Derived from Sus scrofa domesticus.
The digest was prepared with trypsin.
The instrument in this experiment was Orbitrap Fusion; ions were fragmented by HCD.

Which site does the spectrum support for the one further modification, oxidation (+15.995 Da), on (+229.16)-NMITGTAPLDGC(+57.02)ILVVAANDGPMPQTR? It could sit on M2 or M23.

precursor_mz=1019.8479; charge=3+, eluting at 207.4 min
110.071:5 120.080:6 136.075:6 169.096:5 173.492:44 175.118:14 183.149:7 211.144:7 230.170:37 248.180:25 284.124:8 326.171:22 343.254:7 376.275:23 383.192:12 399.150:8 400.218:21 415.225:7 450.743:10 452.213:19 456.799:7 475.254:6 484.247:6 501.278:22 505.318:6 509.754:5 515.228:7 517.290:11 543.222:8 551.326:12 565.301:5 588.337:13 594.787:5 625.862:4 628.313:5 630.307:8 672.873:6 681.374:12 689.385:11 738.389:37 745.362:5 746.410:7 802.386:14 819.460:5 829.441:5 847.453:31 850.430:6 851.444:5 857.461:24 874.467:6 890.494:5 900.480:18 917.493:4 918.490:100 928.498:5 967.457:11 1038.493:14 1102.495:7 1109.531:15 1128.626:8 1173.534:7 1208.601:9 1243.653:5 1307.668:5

The peptide is (+229.16)-NMITGTAPLDGC(+57.02)ILVVAANDGPM(+15.99)PQTR; the site is M23. When tested against y7 at 802.386, b6 at 847.453 and b7 at 918.490, the placement at M23 holds and the placement at M2 does not.

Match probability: 99%
Peak identities: b7 (918.490), whole tag (230.170), y7-CH4SO (738.389), b6 (847.453), int(PLD) (326.171), y4 (501.278), b7-H2O (900.480), y11-CH4SO (1109.531), y10-CH4SO (1038.493), y7 (802.386), y1 (175.118), b3 (588.337), int(PLDG) (383.192), b4 (689.385), y9-CH4SO (967.457), y12-CH4SO (1208.601), y5-H2O (630.307), b9 (1128.626), int(PLDGC(+57.02)) (543.222), y11 (1173.534), y10 (1102.495), b5 (746.410), b2 (475.254), y4-NH3 (484.247), y6 (745.362), b10 (1243.653), b6-H2O (829.441), y13-CH4SO (1307.668), a6 (819.460), a7 (890.494)